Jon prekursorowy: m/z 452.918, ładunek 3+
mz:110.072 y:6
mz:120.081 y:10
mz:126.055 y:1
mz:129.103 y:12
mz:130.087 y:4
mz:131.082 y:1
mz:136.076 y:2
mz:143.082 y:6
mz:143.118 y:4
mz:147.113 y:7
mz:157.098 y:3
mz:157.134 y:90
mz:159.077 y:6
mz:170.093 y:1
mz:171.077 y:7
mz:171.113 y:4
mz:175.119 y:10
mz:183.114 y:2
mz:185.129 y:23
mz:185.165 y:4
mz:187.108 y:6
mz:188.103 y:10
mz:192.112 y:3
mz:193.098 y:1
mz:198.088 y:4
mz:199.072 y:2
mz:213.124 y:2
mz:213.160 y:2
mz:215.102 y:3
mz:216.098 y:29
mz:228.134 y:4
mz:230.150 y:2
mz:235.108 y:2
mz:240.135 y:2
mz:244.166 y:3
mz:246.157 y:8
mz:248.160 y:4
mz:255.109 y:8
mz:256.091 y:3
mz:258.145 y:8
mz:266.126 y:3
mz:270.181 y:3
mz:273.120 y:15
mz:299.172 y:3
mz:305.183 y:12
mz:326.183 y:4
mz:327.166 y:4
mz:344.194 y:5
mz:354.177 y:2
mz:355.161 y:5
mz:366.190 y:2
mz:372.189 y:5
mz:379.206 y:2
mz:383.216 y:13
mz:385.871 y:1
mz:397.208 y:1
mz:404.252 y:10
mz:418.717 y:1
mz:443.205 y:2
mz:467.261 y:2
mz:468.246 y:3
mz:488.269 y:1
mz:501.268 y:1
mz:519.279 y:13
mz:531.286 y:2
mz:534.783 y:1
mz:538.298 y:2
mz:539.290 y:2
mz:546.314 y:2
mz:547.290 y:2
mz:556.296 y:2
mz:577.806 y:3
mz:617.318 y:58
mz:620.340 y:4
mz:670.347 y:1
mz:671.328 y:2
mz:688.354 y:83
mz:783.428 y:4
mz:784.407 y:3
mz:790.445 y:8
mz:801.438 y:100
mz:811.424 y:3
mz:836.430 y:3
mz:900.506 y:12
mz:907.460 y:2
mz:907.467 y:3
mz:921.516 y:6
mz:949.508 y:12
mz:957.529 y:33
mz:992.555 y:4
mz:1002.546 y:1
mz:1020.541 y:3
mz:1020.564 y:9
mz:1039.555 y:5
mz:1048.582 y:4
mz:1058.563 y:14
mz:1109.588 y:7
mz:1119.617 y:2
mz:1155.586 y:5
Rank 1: ALNTGVLASFHAR 99%
Calculated monoisotopic mass: 1355.7310 Da; Intensity explained: 72%; Backbone bonds with an ion: 10 of 12; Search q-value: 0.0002; Order taken from the database: A1-L2, S9-F10
Annotation: y1 175.119; y2 246.157; y3 383.216; y3++ 192.112; y5 617.318; y6 688.354; y7 801.438; y8 900.506; y9 957.529; b2 185.129; b3 299.172; b11++ 556.296; y3-NH3 366.190; y6-H2O 670.347; y6-NH3 671.328; y7-H2O 783.428; y7-NH3 784.407; y11-NH3 1155.586; y11-H2O++ 577.806; b6-H2O 538.298; b11-H2O++ 547.290; a2 157.134; int(GV-CO) 129.103; int(TG-CO) 131.082; int(GV) 157.098; int(TG) 159.077; int(VL-CO) 185.165; int(NT-CO) 188.103; int(NT-H2O) 198.088; int(VL) 213.160; int(NT) 216.098; int(LN) 228.134; int(SF) 235.108; int(TGV-H2O) 240.135; int(NTG-H2O) 255.109; int(TGV) 258.145; int(GVL) 270.181; int(NTG) 273.120; int(NTGV) 372.189; int(ASFH) 443.205; Imm-H 110.072; Imm-F 120.081

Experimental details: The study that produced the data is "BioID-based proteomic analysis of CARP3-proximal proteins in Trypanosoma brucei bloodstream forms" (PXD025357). The sample comes from Trypanosoma brucei. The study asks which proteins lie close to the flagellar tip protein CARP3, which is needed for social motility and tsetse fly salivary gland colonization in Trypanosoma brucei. Sample conditions: material: cells; time: bloodstream form. The digest was prepared with trypsin. Instrument of acquisition: Q Exactive. Multiply charged fragments may be listed at their singly charged m/z, since the data were charge-deconvoluted.